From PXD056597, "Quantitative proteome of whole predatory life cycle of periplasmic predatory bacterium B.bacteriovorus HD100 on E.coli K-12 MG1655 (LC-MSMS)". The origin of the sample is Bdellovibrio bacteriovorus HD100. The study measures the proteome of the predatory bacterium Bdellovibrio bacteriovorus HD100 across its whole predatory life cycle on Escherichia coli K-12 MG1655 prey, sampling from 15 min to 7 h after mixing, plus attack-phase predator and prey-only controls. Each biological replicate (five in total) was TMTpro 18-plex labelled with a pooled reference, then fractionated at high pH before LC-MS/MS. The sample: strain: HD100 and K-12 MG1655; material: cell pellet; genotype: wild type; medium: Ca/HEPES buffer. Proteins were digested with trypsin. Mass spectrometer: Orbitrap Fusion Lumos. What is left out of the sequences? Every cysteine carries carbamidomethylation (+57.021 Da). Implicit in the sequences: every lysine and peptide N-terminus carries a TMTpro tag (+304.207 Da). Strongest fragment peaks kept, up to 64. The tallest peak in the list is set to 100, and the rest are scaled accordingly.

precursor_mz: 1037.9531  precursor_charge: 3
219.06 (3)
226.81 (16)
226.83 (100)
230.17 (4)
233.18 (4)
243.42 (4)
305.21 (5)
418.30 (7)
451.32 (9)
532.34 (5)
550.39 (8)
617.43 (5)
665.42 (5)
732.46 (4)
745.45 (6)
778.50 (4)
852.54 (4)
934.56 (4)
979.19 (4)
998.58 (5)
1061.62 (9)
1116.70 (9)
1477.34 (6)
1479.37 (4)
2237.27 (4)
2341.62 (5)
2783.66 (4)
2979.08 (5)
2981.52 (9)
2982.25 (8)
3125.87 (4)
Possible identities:
- INISSIEPLKYEPIQIDVK 99%
Chemical formula: C125[13C]21H242N26[15N]6O40
Monoisotopic mass: 3110.8413 Da
Mass error: -1.2 ppm
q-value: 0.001
Taxon: Bdellovibrio bacteriovorus
Precursor neutral mass: 3110.837 Da
Residues the ladder does not order: I3-S4, S5-E7, P8-K10, Y11-E12, P13-Q15
Ions assigned: [(1061.62, "b7"), (451.32, "y1"), (1116.70, "y7"), (550.39, "y2"), (418.30, "b1"), (998.58, "b12^2+"), (665.42, "y3"), (617.43, "a3"), (305.21, "tag ion"), (532.34, "b2"), (852.54, "b10^2+"), (778.50, "y4"), (732.46, "b4")]